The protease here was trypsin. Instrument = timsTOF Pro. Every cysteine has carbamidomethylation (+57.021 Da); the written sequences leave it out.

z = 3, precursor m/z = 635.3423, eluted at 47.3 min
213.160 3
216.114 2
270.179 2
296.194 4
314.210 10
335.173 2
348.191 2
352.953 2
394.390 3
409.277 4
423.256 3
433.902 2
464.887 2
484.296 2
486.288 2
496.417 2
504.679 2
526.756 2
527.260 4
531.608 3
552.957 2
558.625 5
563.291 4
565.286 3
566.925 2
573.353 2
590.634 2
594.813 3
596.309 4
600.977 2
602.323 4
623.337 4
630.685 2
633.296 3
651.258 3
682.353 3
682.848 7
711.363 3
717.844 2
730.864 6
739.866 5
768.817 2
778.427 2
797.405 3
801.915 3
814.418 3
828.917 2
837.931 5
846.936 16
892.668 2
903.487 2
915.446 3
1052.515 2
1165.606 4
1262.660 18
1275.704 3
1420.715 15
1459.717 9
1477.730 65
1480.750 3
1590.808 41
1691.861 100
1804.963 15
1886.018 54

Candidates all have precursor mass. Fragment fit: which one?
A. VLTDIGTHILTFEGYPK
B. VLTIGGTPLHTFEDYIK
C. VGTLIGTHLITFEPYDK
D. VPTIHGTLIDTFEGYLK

Option B, VLTIGGTPLHTFEDYIK. Number of matched b and y ions: 5 for A, 14 for B, 5 for C and 2 for D.

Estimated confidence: high, 99%
Ions assigned: 1691.861 -> y(15) | 1477.730 -> y(13) | 1590.808 -> y(14) | 1262.660 -> y(10) | 1420.715 -> y(12) | 1804.963 -> y(16) | 314.210 -> b(3) | 1459.717 -> y(13)-H2O | 730.864 -> y(13)-NH3++ | 837.931 -> y(15)-NH3++ | 409.277 -> b(4)-H2O | 602.323 -> y(16)+++ | 1165.606 -> y(9) | 296.194 -> b(3)-H2O | 682.353 -> y(11)++ | 423.256 -> y(3) | 213.160 -> b(2) | 915.446 -> y(7) | 526.756 -> y(8)++ | 1052.515 -> y(8) | 486.288 -> b(10)-H2O++